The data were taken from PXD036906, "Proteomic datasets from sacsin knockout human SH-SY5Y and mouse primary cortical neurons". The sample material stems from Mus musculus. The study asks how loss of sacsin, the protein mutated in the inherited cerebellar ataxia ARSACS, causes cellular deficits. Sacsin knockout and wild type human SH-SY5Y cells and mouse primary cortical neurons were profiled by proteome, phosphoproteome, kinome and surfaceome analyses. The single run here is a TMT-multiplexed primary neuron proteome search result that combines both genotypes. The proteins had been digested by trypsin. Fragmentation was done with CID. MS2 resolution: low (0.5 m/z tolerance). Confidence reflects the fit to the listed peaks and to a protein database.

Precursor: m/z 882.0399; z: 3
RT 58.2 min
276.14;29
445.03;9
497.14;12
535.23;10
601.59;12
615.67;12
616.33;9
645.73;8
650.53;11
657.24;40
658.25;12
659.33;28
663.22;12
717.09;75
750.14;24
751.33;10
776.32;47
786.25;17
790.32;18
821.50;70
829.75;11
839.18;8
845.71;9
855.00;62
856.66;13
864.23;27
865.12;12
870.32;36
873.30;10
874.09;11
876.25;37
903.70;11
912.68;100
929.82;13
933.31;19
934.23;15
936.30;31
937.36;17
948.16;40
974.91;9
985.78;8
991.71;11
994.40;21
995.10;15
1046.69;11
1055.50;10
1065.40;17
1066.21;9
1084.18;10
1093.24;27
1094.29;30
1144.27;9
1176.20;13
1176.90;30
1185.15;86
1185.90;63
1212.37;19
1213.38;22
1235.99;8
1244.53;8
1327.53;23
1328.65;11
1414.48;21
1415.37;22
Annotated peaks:
m/z 276.14: y2 +TR
m/z 535.23: y5 +GSD
m/z 663.22: y6 +Q
m/z 750.14: y7 +S
m/z 821.50: y8 +A
m/z 936.30: y9 +D
m/z 1065.40: y10 +E
m/z 1327.53: y12 +DF
m/z 1414.48: y13 +S
m/z 776.32: y14(2+) +H
m/z 856.66: y15(2+) +C[Carbamidomethyl]
m/z 929.82: y16(2+) +F
m/z 994.40: y17(2+) +E
m/z 1144.27: y20(2+) +SPD
m/z 445.03: b2 +[TMT6plex]-QS
m/z 657.24: b4 +PD
m/z 786.25: b5 +E
m/z 933.31: b6 +F
m/z 1093.24: b7 +C[Carbamidomethyl]
m/z 615.67: b8(2+) +H
m/z 659.33: b9(2+) +S
m/z 717.09: b10(2+) +D
m/z 790.32: b11(2+) +F
m/z 855.00: b12(2+) +E
m/z 912.68: b13(2+) +D
m/z 948.16: b14(2+) +A
m/z 991.71: b15(2+) +S
m/z 1055.50: b16(2+) +Q
m/z 1084.18: b17(2+) +G
m/z 1185.15: b19(2+) +SD
m/z 1235.99: b20(2+) +T
m/z 1213.38: b8-NH3
m/z 1212.37: y11 or b8-H2O
m/z 876.25: precursor-H2O(3+)
m/z 658.25: b4 13C
m/z 751.33: y7 13C
m/z 937.36: y9 13C
m/z 1066.21: y10 13C
m/z 1328.65: y12 13C
Ranked matches:
1. [TMT6plex]-QSPDEFC[Carbamidomethyl]HSDFEDASQGSDTR [0.99]
Modified residues: a TMT 6/10/11-plex tag on the N-terminus and carbamidomethylation on C7
Chemical formula: C105[13C]4H159N30[15N]O44S
Monoisotopic mass: 2643.0982 Da
Backbone bonds with an ion: 18 of 20
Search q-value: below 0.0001
Protein: BTB/POZ domain-containing protein KCTD16 (Kctd16, Q5DTY9)
Taxon: Mus musculus
Neutral mass: 2643.098 Da